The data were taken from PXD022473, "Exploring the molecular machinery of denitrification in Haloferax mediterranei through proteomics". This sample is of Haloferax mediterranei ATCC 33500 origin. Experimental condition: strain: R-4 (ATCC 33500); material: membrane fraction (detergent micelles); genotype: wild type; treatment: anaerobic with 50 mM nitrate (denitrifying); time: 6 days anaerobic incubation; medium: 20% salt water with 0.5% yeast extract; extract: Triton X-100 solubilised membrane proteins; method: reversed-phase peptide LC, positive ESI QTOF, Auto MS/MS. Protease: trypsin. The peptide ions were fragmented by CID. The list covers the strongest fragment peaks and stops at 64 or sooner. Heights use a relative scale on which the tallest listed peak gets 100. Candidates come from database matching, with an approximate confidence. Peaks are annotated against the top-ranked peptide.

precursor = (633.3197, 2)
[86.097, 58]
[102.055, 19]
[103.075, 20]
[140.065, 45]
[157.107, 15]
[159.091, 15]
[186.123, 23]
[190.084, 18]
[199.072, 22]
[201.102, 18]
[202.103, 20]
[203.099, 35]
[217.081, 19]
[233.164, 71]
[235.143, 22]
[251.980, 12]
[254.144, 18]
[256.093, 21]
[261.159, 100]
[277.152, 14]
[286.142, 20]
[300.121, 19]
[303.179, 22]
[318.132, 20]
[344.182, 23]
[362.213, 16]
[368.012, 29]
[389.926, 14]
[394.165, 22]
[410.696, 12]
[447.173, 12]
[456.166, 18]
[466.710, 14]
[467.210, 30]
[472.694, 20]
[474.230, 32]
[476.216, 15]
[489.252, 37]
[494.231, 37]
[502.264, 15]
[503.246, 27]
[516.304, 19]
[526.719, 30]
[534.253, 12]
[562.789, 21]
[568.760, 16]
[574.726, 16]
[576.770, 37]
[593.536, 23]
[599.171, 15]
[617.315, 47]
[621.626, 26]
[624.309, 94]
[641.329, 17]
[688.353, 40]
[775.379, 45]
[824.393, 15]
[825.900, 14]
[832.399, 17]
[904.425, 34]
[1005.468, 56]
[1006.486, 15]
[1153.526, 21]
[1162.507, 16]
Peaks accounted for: immonium L/I 86.097; immonium E 102.055; y_1-H2O 157.107; immonium W 159.091; internal ES-H2O 199.072; internal ES 217.081; a_2 233.164; b_2 261.159; y_2 303.179; b_3 362.213; y_3 489.252; y_9-H2O++ 494.231; y_9++ 503.246; y_10++ 576.770; y_5 617.315; parent-H2O++ 624.309; y_6 688.353; y_7 775.379; y_8 904.425; y_9 1005.468
Leading candidate: LFTESAGAWQR
Confidence: 0.99
Other contenders: none in contention
Theoretical neutral mass: 1264.6200 Da
Error: +3.8 ppm
Intensity explained: 48%
Bonds covered: 8 of 10
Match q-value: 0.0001
Protein: Gamma-glutamylputrescine synthetase (glnA2, I3R584)
Organism: Haloferax mediterranei
Stretches of unproven order: G7-A8, Q10-R11